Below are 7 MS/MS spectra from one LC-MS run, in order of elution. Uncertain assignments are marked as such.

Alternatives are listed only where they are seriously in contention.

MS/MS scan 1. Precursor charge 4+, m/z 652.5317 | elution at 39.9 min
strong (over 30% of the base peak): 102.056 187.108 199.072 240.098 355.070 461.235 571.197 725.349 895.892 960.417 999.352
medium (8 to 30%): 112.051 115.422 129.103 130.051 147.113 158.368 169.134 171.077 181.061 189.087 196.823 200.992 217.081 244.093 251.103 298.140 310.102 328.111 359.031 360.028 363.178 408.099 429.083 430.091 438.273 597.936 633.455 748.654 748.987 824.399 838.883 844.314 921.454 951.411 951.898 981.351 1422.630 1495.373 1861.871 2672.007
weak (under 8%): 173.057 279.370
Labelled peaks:
147.113 → y1 +K
438.273 → y3 +YK
725.349 → y6 +GDD
363.178 → y6²⁺
824.399 → y7 +V
921.454 → y8 +P
461.235 → y8²⁺
895.892 → y16²⁺
960.417 → y17²⁺ +E
217.081 → b2 +ES
129.103 → y1-H2O
951.411 → y17-H2O²⁺
951.898 → y17-NH3²⁺
199.072 → b2-H2O
328.111 → b3-H2O
571.197 → b5-H2O
102.056 → a1
189.087 → a2
173.057 → internal GD
244.093 → internal QD
Plausible peptides: {"ESEQDVEDSQN[Deamidated]HTGEPVGDDYKK": 0.55, "ESEQDVEDSQ[Deamidated]NHTGEPVGDDYKK": 0.35}
The peaks do not settle the modification site.

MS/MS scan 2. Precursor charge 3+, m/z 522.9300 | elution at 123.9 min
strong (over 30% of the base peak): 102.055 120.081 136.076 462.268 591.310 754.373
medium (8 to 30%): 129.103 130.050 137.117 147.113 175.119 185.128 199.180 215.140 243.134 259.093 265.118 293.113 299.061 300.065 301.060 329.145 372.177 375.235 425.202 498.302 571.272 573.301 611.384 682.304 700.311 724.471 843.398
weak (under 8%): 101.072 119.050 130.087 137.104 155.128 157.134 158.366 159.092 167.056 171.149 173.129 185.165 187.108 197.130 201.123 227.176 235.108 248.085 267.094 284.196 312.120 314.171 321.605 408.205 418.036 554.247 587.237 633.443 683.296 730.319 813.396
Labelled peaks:
175.119 → y1 +R
375.235 → y3 +SI
462.268 → y4 +S
591.310 → y5 +E
754.373 → y6 +Y
329.145 → b3 +QAE
571.272 → b5 +LE
700.311 → b6 +E
813.396 → b7 +I
573.301 → y5-H2O
312.120 → b3-NH3
425.202 → b4-NH3
554.247 → b5-NH3
682.304 → b6-H2O
683.296 → b6-NH3
101.072 → a1
173.129 → internal SI-CO
201.123 → internal SI
215.140 → internal EL-CO
243.134 → internal EL
259.093 → internal EE
265.118 → internal YE-CO
293.113 → internal YE
314.171 → internal AEL
372.177 → internal ELE
102.055 → imm(E)
136.076 → imm(Y)
Plausible peptides: {"QAELEEIYESSIR": 0.99}
Elemental formula: C67H107N17O26
Residues whose order the peaks leave open: Q1-E3, L4-E5, S11-I12

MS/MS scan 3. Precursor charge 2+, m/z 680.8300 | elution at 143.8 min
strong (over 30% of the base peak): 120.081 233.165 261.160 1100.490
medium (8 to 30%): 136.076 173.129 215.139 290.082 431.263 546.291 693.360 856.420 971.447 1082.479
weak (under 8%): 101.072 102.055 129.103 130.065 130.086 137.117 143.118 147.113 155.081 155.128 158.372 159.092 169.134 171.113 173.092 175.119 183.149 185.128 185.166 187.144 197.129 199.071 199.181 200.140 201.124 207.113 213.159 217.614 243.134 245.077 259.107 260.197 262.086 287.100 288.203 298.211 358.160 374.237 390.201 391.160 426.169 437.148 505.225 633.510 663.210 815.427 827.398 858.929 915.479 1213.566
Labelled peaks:
147.113 → y1 +K
260.197 → y2 +L
374.237 → y3 +N
431.263 → y4 +G
546.291 → y5 +D
693.360 → y6 +F
856.420 → y7 +Y
971.447 → y8 +D
1100.490 → y9 +Q[Deamidated]
1213.566 → y10 +L
261.160 → b2 +FL
390.201 → b3 +Q[Deamidated]
505.225 → b4 +D
129.103 → y1-H2O
130.086 → y1-NH3
1082.479 → y9-H2O
233.165 → a2
215.139 → internal LQ[Deamidated]-CO
243.134 → internal LQ[Deamidated]
245.077 → internal Q[Deamidated]D
287.100 → internal DGN
358.160 → internal LQ[Deamidated]D
426.169 → internal DYF
120.081 → imm(F)
136.076 → imm(Y)
Plausible peptides: {"FLQ[Deamidated]DYFDGNLK": 0.99}
Elemental formula: C64H89N13O20
Residues whose order the peaks leave open: none

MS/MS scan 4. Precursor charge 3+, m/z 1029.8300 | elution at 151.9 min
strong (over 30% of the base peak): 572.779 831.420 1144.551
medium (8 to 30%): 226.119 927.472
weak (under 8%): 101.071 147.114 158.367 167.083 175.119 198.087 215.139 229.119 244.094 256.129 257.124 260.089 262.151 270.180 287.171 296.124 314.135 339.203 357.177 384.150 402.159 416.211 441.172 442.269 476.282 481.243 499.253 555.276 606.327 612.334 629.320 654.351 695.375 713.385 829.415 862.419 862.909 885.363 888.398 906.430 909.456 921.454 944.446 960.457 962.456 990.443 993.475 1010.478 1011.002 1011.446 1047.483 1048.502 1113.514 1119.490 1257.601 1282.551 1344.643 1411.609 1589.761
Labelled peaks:
175.119 → y1 +R
262.151 → y2 +S
476.282 → y4 +TL
831.420 → y7 +PEE
416.211 → y7²⁺
960.457 → y8 +E
1047.483 → y9 +S
1144.551 → y10 +P
572.779 → y10²⁺
629.320 → y11²⁺ +L
1344.643 → y12 +S
499.253 → b5
612.334 → b6 +L
713.385 → b7 +T
927.472 → b9 +DV
906.430 → y16-NH3²⁺
256.129 → b3-H2O
481.243 → b5-H2O
695.375 → b7-H2O
909.456 → b9-H2O
215.139 → internal LT
226.119 → internal PQ
229.119 → internal DL
244.094 → internal DQ
257.124 → internal QQ
296.124 → internal PSE-H2O
314.135 → internal PSE
339.203 → internal PQL
357.177 → internal LDQ
555.276 → internal PQLTD
101.071 → imm(Q)
Plausible peptides: {"ATTPQLTDVSEDLDQQSLPSEPEETLSR picked at isotope +1": 0.85}
Elemental formula: C128H208N34O54
Residues whose order the peaks leave open: A1-Q5, D8-V9, S10-Q16, P22-E24, T25-L26

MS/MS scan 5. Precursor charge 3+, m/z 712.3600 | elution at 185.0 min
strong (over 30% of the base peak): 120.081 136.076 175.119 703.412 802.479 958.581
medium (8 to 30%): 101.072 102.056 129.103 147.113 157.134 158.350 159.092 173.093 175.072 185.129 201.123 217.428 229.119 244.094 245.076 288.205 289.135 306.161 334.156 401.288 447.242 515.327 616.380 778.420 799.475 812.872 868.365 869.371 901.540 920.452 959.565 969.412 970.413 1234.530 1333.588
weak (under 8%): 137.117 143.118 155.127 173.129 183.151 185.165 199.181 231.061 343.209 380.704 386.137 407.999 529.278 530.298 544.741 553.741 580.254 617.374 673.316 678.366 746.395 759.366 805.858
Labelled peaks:
175.119 → y1 +R
288.205 → y2 +I
401.288 → y3 +L
515.327 → y4 +N
616.380 → y5 +T
703.412 → y6 +S
802.479 → y7 +V
901.540 → y8 +V
958.581 → y9 +G
334.156 → b2 +WF
447.242 → b3 +L
1234.530 → b11
1333.588 → b12 +V
343.209 → y6-H2O²⁺
778.420 → y15-H2O²⁺
306.161 → a2
173.093 → internal TA
201.123 → internal LN[Deamidated]-CO
229.119 → internal LN[Deamidated]
101.072 → imm(Q)
102.056 → imm(E)
120.081 → imm(F)
159.092 → imm(W)
Plausible peptides: {"WFLN[Deamidated]GQEETAGVVSTNLIR": 0.75, "WFLNGQ[Deamidated]EETAGVVSTNLIR": 0.10}
The peaks do not settle the modification site.

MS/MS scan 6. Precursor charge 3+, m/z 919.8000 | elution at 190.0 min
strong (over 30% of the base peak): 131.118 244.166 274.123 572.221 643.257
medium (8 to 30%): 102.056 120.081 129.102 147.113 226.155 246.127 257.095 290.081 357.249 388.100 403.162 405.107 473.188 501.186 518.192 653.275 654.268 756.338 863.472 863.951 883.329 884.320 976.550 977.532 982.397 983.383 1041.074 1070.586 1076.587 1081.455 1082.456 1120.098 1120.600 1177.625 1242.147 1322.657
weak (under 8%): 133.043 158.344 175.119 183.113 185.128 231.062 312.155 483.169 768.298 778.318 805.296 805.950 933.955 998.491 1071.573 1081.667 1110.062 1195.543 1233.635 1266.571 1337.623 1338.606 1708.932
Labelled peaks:
147.113 → y1 +K
244.166 → y2 +P
357.249 → y3 +I
1081.667 → y9
805.950 → y14²⁺
863.472 → y15²⁺ +D
976.550 → y17²⁺ +IL
1041.074 → y18²⁺ +E
1076.587 → y19²⁺ +A
1120.098 → y20²⁺ +S
1177.625 → y21²⁺ +D
1242.147 → y22²⁺ +E
274.123 → b2 +IC[Carbamidomethyl]
403.162 → b3 +E
518.192 → b4 +D
805.296 → b7 +SAE
129.102 → y1-H2O
226.155 → y2-H2O
1233.635 → y22-NH3²⁺
246.127 → a2
405.107 → internal C[Carbamidomethyl]ED
102.056 → imm(E)
133.043 → imm(C(cam))
1120.600 → y20²⁺ isotope
Plausible peptides: {"IC[Carbamidomethyl]EDSAEILDSDVLDRPLNIMIPK picked at isotope +1": 0.90}
Elemental formula: C118H198N30O41S2
Residues whose order the peaks leave open: I1-C2, S11-D15, R16-M21

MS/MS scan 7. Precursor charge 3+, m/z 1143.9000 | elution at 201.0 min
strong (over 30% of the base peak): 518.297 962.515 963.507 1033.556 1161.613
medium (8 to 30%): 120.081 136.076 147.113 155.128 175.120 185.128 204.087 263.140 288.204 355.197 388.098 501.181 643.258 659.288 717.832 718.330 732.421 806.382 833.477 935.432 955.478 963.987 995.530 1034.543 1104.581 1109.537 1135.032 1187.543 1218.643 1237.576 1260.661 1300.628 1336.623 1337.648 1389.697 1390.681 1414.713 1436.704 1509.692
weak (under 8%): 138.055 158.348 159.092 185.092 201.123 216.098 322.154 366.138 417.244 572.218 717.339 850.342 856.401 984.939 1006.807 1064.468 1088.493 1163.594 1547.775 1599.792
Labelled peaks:
175.120 → y1 +R
288.204 → y2 +L
417.244 → y3 +E
518.297 → y4 +T
732.421 → y6 +TL
833.477 → y7 +T
962.515 → y8 +E
1033.556 → y9 +A
1104.581 → y10 +A
1161.613 → y11 +G
1260.661 → y12 +V
1389.697 → y13 +E
1547.775 → y15 +SA
806.382 → b6
935.432 → b7 +E
1064.468 → b8 +E
322.154 → a2
201.123 → internal TV
216.098 → internal SQ
136.076 → imm(Y)
159.092 → imm(W)
Plausible peptides: {"YWSQQIEESTTVVTTQSAEVGAAETTLTELR picked at isotope +1": 0.90}
Elemental formula: C147H234N38O56
Residues whose order the peaks leave open: Y1-I6, S9-Q16, S17-A18, T26-L27

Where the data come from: This one is from Homo sapiens. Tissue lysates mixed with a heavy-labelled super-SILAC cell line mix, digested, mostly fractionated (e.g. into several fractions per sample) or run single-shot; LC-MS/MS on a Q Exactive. The proteins were cleaved with trypsin. Fragmentation was carried out by HCD.